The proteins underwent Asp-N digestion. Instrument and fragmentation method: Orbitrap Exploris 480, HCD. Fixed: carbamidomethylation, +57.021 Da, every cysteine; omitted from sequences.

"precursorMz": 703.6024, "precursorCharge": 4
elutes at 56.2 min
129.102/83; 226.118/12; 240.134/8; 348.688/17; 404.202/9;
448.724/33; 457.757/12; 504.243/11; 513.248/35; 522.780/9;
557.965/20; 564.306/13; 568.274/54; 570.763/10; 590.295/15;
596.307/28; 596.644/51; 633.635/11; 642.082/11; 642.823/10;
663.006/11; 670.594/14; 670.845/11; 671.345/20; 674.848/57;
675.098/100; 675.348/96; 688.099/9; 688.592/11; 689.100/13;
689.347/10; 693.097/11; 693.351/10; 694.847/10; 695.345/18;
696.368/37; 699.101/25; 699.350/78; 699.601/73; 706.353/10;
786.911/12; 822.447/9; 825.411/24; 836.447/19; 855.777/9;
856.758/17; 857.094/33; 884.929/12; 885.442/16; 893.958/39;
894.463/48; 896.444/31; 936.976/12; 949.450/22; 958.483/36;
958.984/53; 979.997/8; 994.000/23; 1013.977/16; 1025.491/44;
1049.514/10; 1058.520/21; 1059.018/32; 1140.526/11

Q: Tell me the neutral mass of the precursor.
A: It comes to 2810.380 Da, via (m/z − 1.00728) × 4.

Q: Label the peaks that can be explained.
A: 568.27 -> y4; 696.37 -> y5; 348.69 -> y5++; 825.41 -> y6; 896.44 -> y7; 448.72 -> y7++; 1025.49 -> y8; 513.25 -> y8++; 1140.53 -> y9; 570.76 -> y9++; 884.93 -> y14++; 590.30 -> y14+++; 949.45 -> y15++; 1013.98 -> y16++; 856.76 -> y21+++; 642.82 -> y21++++; 674.85 -> y22++++; 457.76 -> b8++; 786.91 -> b13++; 836.45 -> b14++; 557.97 -> b14+++; 893.96 -> b15++; 596.31 -> b15+++; 958.48 -> b16++; 994.00 -> b17++; 663.01 -> b17+++; 1058.52 -> b18++; 404.20 -> y6-H2O++; 504.24 -> y8-H2O++; 226.12 -> b2-H2O; 885.44 -> b15-NH3++; 1049.51 -> b18-H2O++; 699.10 -> precursor-H2O++++; 699.35 -> precursor-NH3++++; 596.64 -> b15+++ isotope; 675.10 -> y22++++ isotope; 675.35 -> y22++++ 2nd isotope; 699.60 -> precursor-NH3++++ isotope; 857.09 -> y21+++ isotope; 894.46 -> b15++ isotope; 958.98 -> b16++ isotope; 1059.02 -> b18++ isotope

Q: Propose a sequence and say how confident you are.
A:
1. DKGRLSKEEIERMVN[+0.9840]EAEKYRTE (confidence 0.90)
2. KDGRLSKEEIERMVN[+0.9840]EAEKYRTE (confidence 0.10)
The peaks leave doubt about the order of one residue pair.